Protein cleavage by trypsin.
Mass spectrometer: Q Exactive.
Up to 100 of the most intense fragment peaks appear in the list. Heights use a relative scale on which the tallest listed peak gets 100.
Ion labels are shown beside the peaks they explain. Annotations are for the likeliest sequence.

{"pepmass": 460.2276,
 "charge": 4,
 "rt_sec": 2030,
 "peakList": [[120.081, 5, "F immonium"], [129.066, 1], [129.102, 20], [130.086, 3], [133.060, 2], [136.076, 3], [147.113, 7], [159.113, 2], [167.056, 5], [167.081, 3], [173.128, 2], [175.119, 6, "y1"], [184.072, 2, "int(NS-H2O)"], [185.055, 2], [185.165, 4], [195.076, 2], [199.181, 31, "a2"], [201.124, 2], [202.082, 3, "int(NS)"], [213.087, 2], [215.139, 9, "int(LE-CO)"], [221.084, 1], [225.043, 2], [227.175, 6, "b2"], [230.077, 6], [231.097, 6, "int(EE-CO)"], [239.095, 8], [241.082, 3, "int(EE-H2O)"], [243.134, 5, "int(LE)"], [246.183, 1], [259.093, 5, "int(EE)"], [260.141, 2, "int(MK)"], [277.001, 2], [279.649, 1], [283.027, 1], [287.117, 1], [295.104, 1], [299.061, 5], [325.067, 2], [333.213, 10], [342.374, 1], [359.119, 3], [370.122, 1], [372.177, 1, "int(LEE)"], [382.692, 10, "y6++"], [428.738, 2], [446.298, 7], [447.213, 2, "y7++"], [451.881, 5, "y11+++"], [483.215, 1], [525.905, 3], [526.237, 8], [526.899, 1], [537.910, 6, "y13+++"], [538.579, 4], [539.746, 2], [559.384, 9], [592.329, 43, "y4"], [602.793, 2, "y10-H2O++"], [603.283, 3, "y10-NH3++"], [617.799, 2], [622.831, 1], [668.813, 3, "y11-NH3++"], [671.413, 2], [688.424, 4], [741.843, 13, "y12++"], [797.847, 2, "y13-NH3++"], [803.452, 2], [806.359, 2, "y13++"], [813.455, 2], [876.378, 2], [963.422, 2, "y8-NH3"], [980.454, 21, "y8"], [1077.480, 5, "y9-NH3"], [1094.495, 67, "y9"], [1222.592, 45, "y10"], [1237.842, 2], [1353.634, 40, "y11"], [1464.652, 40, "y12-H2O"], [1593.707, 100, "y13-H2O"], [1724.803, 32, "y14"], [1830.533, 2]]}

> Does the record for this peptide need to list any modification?
No modification to report.

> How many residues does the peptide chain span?
15 residues in total.

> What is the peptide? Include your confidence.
{"LLEEMKNSEGDFNRR": "99%"}

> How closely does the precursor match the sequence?
The computed m/z is 460.2270; the error is therefore +1.3 ppm.

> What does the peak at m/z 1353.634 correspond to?
The m/z 1353.634 peak is y11, meaning the last 11 residues (MKNSEGDFNRR), charge 1+.

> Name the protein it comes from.
TMEM205-like domain-containing protein (PF3D7_1237700, Q8I546), residues 84 to 98.